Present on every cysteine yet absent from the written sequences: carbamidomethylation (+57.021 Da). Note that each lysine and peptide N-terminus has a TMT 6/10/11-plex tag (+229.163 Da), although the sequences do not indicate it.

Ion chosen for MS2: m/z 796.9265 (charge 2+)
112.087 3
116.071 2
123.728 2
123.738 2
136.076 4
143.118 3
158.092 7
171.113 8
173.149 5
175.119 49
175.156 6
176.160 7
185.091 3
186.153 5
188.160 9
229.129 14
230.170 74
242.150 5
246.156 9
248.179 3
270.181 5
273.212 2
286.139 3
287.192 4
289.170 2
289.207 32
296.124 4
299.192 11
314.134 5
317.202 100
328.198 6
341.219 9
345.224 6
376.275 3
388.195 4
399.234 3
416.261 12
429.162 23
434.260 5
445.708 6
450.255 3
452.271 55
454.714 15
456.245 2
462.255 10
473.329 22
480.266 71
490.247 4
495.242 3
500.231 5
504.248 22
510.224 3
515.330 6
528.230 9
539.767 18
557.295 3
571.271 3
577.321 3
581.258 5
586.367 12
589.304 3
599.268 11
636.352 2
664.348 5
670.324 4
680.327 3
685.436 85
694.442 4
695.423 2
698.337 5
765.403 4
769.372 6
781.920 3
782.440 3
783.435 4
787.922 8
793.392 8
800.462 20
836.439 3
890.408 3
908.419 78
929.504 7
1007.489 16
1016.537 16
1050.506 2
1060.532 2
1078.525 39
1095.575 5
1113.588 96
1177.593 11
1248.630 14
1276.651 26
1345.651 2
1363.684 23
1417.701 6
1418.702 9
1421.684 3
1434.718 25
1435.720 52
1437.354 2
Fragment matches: 317.202 is b1, 1113.588 is y11, 685.436 is y7, 908.419 is b6, 230.170 is tag ion, 480.266 is b2, 452.271 is a2, 175.119 is y1, 1078.525 is b8, 289.207 is a1, 1276.651 is y12, 429.162 is int. PSED, 800.462 is y8, 1016.537 is y10, 1007.489 is b7, 229.129 is y2-NH3, 1248.630 is b10, 416.261 is y4, 586.367 is y6, 599.268 is int. PSEDVA, 1177.593 is b9, 462.255 is b2-H2O, 528.230 is int. PSEDV, 341.219 is int. VAVA, 246.156 is y2, 787.922 is prec-H2O(2+), 793.392 is b5, 171.113 is int. VA, 158.092 is y1-NH3, 929.504 is y9, 515.330 is y5, 345.224 is y3, 328.198 is y3-NH3, 1095.575 is y11-H2O, 242.150 is int. AVA, 664.348 is b4, 270.181 is int. VAV, 314.134 is int. PSE, 765.403 is a5, 783.435 is y8-NH3, 296.124 is int. PSE-H2O, 136.076 is imm(Y), 143.118 is int. VA-CO, 399.234 is y4-NH3, 557.295 is y11(2+), 112.087 is imm(R-NH3), 890.408 is b6-H2O, 185.091 is int. PS, 286.139 is int. DVA, 577.321 is b3, 636.352 is a4
Candidate peptides:
1. SYPSEDVAVAVAR [0.99]
Modified residues: only the fixed ones | Calculated mass: 1591.8409 Da | Error: -1.5 ppm | Share of listed intensity explained: 74% | Bond coverage: 12 of 12 | Precursor neutral mass: 1591.838 Da | Order not shown by the fragments: none

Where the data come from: The study covers Homo sapiens and Mus musculus. Recorded for this sample: method: TMT isobaric labelling, high pH reversed-phase fractionation, nanoLC-MS/MS DDA; fraction: fraction 7. The proteins were cleaved with trypsin. The technique used to fragment the peptides was HCD.